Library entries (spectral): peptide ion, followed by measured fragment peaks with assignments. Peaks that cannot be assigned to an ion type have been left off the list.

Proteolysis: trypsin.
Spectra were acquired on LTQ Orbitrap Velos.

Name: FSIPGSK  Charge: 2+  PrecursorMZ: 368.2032
-----
  [348.196, 67] b3
  [388.230, 999] y4
  [501.304, 936] y5
  [502.270, 229] b5
  [588.322, 404] y6
  [589.333, 106] y6 M+1
-----
Probability: 95%